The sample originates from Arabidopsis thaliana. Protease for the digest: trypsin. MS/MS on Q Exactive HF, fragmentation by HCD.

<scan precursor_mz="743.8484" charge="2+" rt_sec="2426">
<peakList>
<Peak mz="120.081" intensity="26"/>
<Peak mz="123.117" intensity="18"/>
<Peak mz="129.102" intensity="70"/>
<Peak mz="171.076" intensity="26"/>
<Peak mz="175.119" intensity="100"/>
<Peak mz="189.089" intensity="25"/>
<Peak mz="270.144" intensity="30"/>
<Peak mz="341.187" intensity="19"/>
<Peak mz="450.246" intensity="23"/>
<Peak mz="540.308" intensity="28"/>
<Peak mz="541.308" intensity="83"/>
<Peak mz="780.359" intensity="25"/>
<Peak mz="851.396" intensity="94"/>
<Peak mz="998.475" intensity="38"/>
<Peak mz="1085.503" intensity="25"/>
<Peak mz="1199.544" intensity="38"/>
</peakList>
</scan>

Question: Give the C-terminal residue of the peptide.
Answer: R = arginine.

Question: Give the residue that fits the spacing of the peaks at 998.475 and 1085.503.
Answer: Between the peaks lies a gap of 87.028, matching serine (S), for which the residue mass is 87.032.

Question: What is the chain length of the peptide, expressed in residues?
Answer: Its length is 14 residues.

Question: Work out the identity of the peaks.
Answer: 175.12 y1 +R | 450.25 y4 +GAF | 780.36 y7 +NSE | 851.40 y8 +A | 998.48 y9 +F | 1085.50 y10 +S | 1199.54 y11 +N | 189.09 b2 +ST | 171.08 b2-H2O | 270.14 b3-H2O | 120.08 immonium F

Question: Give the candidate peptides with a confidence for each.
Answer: STVNSFANSEGAFR [99%]